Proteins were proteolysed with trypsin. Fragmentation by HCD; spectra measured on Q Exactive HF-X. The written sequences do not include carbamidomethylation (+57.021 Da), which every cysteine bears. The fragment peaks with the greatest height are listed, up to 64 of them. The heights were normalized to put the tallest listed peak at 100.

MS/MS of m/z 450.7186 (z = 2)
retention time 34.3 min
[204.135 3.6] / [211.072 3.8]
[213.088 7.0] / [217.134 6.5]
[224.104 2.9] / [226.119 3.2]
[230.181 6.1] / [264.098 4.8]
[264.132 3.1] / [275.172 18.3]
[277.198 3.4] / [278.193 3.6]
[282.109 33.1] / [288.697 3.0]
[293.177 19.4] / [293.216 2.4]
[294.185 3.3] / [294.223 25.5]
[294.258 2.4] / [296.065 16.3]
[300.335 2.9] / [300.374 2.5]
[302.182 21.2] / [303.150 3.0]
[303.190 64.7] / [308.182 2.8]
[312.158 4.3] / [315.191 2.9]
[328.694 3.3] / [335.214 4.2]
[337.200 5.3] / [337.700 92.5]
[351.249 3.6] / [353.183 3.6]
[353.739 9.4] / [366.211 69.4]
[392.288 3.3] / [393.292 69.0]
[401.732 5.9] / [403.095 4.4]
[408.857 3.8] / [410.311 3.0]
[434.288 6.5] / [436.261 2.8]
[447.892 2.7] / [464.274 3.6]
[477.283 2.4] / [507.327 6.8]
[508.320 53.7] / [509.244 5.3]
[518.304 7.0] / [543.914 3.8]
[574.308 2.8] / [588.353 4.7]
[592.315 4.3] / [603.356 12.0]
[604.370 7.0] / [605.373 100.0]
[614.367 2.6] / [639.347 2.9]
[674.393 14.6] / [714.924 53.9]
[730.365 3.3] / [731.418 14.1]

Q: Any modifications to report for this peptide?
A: Yes, phosphorylation on S3 and a heavy SILAC label on R8.

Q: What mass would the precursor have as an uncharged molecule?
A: In daltons, 899.423, from (m/z − 1.00728) × 2.

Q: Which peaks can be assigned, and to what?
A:
294.223  y2 +LR[+6.0201]
393.292  y3 +V
508.320  y4 +D
605.373  y5 +P
303.190  y5(2+)
296.065  b3 +AGS[+79.9663]
277.198  y2-NH3
294.185  y5-H2O(2+)
674.393  y6-H3PO4
337.700  y6-H3PO4(2+)
731.418  y7-H3PO4
366.211  y7-H3PO4(2+)
401.732  p-H3PO4(2+)
213.088  internal PD
312.158  internal PDV

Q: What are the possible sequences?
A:
* AGS[+79.9663]PDVLR[+6.0201] (99%)

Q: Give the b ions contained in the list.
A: b3.